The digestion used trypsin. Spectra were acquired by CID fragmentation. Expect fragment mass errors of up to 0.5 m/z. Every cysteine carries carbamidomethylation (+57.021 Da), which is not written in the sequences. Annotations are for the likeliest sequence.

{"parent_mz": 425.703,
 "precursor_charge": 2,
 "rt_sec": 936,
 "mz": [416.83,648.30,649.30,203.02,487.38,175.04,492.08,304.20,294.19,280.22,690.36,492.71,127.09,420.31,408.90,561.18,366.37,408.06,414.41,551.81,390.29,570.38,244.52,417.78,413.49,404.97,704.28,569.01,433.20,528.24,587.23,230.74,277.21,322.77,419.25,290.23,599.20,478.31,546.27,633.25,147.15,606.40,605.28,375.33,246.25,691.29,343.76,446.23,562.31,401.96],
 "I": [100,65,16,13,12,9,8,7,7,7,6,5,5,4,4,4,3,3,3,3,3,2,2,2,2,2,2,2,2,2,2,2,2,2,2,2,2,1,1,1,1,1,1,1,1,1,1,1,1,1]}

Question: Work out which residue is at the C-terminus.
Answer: K, that is, lysine.

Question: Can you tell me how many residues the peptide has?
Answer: It contains 8 residues.

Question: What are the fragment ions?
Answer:
175.04,a2
203.02,b2
390.29,y7++
404.97,b4
416.83,prec-H2O++
561.18,y5
562.31,y5 iso1
648.30,y6
649.30,y6 iso1
704.28,b7

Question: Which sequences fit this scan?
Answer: AMSDAEVK
Posterior probability: 0.99

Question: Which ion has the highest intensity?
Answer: Peak at m/z 416.83, assigned prec-H2O++: the whole peptide after loss of water.

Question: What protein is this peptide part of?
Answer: Stress-70 protein, mitochondrial (CGI_10016162, K1P9D0), residues 385 to 392 (not unique: other genes encoding it, 6).